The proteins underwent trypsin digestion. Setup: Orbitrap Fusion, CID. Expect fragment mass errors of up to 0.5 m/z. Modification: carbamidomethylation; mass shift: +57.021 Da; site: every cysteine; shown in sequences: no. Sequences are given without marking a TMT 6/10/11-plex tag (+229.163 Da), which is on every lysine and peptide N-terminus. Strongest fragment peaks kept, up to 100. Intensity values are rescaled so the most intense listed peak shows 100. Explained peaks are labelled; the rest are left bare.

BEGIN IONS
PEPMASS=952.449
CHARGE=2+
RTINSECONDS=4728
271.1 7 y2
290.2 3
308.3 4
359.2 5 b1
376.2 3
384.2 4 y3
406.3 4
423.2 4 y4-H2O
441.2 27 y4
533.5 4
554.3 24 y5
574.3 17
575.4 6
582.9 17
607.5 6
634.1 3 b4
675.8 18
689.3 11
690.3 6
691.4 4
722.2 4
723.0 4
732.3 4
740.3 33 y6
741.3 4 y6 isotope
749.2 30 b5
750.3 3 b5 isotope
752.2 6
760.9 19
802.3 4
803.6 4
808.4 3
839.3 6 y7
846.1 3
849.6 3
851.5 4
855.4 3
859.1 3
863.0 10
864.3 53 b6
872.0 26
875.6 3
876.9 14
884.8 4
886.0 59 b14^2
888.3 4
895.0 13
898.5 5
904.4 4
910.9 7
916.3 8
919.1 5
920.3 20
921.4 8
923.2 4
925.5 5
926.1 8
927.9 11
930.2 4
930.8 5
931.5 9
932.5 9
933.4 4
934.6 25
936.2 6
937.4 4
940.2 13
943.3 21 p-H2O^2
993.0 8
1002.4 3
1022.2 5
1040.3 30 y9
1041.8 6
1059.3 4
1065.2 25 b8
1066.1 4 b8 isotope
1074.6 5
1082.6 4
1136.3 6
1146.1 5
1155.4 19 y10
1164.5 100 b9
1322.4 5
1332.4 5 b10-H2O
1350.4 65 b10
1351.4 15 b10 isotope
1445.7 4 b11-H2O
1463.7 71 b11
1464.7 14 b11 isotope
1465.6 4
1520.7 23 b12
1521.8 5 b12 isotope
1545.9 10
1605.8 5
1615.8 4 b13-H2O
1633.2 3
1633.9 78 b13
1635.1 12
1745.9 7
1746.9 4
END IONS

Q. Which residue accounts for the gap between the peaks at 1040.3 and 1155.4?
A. For a gap of 115.1, the match is aspartate (D), with residue mass 115.0.

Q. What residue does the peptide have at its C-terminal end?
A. D = aspartate.

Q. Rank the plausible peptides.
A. ESSTDDSNVWIGLHD
Chance of being right: 99%

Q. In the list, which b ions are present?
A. b1, b4, b5, b6, b8, b9, b10, b11, b12, b13 and b14.

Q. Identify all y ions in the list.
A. y2, y3, y4, y5, y6, y7, y9 and y10.

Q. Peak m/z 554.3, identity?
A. Peak m/z 554.3 -> y5: the last 5 residues (IGLHD), charge 1+.